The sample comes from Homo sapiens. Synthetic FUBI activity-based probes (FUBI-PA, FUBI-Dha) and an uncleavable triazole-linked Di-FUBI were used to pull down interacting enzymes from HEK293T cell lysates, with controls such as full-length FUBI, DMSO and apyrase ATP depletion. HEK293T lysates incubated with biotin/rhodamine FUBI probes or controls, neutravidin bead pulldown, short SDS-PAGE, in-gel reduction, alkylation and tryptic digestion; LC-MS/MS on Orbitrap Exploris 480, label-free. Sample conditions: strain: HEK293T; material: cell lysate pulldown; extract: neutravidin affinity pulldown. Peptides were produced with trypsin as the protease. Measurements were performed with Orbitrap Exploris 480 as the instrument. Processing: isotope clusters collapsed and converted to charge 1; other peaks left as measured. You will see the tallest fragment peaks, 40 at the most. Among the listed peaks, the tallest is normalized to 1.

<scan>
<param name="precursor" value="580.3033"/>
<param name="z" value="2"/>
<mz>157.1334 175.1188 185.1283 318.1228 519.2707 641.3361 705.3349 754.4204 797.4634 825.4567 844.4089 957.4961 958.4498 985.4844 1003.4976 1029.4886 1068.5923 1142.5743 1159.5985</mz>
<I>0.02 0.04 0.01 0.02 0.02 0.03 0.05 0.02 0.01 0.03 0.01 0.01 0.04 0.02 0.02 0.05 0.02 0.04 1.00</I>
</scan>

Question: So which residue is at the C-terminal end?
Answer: Arginine (R).

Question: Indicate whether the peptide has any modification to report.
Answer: Yes (carbamidomethylation on C9).

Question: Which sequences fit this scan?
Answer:
- IANRGEIAC(cam)R - confident, 99%

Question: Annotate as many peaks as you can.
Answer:
- a2, 157.1334
- y1, 175.1188
- b2, 185.1283
- y2-17, 318.1228
- y4, 519.2707
- b6, 641.3361
- y6, 705.3349
- b7, 754.4204
- a8, 797.4634
- b8, 825.4567
- y7-17, 844.4089
- a9, 957.4961
- y8-17, 958.4498
- b9, 985.4844
- y9-17, 1029.4886
- precursor, 1159.5985

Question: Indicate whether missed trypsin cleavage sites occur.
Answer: The chain stayed uncut after R4, which makes 1.

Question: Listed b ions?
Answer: b2, b6, b7, b8 and b9.